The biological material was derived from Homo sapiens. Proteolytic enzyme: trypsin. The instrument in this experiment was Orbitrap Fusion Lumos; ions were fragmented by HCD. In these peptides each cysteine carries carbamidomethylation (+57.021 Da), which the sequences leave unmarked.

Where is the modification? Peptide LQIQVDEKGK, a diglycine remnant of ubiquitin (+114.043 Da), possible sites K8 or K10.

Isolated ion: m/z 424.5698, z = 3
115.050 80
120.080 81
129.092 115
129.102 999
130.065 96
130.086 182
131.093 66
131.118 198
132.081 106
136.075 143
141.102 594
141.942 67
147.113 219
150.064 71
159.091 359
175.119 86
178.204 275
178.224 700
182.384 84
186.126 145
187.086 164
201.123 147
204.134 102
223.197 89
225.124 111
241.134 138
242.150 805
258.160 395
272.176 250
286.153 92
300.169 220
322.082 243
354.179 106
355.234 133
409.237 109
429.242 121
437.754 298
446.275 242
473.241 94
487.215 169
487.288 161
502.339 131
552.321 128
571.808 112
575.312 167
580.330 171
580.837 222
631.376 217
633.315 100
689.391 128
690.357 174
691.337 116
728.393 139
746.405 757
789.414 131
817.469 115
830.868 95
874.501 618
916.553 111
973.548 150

K8 fits y1+ at 147.113 and y2+ at 204.134; the alternative, K10, fails to. Site assignment: K8 (LQIQVDEK[+114.0429]GK).

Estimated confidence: 99%
Peak assignments: 147.113 y1+ +K; 204.134 y2+ +G; 446.275 y3+ +K[+114.0429]; 575.312 y4+ +E; 789.414 y6+ +VD; 242.150 b2+ +LQ; 355.234 b3+ +I; 129.102 y1-H2O+; 130.086 y1-NH3+; 429.242 y3-NH3+; 225.124 b2-NH3+